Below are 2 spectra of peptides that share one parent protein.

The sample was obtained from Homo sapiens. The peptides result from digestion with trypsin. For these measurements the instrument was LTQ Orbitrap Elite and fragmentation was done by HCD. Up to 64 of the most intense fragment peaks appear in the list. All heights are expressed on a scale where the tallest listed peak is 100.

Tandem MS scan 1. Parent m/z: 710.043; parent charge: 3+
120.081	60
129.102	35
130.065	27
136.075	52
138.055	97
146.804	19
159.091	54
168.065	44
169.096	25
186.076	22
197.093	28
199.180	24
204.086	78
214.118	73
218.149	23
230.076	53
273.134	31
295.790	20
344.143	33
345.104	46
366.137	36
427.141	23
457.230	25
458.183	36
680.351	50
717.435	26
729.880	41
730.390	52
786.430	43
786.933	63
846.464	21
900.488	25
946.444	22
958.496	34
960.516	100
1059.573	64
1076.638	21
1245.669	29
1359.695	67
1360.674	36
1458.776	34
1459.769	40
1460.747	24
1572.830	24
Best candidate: VNDDIIVNWVNETLREAK
How sure: confident
Assignments:
| m/z | ion |
|---|---|
| 129.102 | y1-18 |
| 159.091 | Imm-W |
| 197.093 | b2-17 |
| 214.118 | b2 |
| 218.149 | y2 |
| 344.143 | int DDI |
| 345.104 | int NDD |
| 427.141 | b4-17 |
| 457.230 | int DDII |
| 680.351 | y11^2 |
| 717.435 | y6 |
| 729.880 | y12^2 |
| 786.430 | y13^2 |
| 786.933 | y13^2 M+1 |
| 846.464 | y7 |
| 900.488 | y15^2 |
| 960.516 | y8 |
| 1059.573 | y9 |
| 1245.669 | y10 |
| 1359.695 | y11 |
| 1458.776 | y12 |
| 1459.769 | y12 M+1 |

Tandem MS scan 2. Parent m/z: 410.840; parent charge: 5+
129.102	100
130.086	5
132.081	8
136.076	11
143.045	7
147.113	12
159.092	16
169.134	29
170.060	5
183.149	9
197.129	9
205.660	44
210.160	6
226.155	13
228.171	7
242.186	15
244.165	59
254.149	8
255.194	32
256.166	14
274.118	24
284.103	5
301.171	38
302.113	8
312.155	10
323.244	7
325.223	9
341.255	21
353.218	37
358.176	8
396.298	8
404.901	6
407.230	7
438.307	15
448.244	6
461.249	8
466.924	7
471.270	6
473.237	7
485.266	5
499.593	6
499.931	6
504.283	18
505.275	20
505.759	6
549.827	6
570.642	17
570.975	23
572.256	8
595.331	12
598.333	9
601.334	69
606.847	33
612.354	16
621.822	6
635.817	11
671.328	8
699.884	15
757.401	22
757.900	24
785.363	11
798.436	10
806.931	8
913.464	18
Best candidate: IKVPVDWNRVNKPPYPK
How sure: confident
Assignments:
| m/z | ion |
|---|---|
| 129.102 | y1-18 |
| 130.086 | y1-17 |
| 136.076 | Imm-Y |
| 147.113 | y1 |
| 159.092 | Imm-W |
| 169.134 | int VP-28 |
| 197.129 | int VP |
| 226.155 | y2-18 |
| 228.171 | int KV |
| 242.186 | b2 |
| 244.165 | y2 |
| 274.118 | int DW-28 |
| 301.171 | y5^2 |
| 302.113 | int DW |
| 312.155 | int PVD |
| 323.244 | b3-18 |
| 325.223 | int KVP |
| 341.255 | b3 |
| 358.176 | int PPY |
| 404.901 | y10^3 |
| 407.230 | y3 |
| 438.307 | b4 |
| 466.924 | y11^3 |
| 504.283 | y4 |
| 505.275 | y12^3 |
| 549.827 | y9^2 |
| 570.642 | y14^3 |
| 570.975 | y14^3 M+1 |
| 572.256 | int DWNR |
| 598.333 | y10-17^2 |
| 601.334 | y5 |
| 606.847 | y10^2 |
| 699.884 | y11^2 |
| 757.401 | y12^2 |
| 757.900 | y12^2 M+1 |
| 806.931 | y13^2 |

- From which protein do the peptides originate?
  Plastin-2 (LCP1, P13796).

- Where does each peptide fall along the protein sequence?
  IKVPVDWNRVNKPPYPK (433-449), VNDDIIVNWVNETLREAK (516-533).

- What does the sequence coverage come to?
  35 of 627 residues, which is 6%.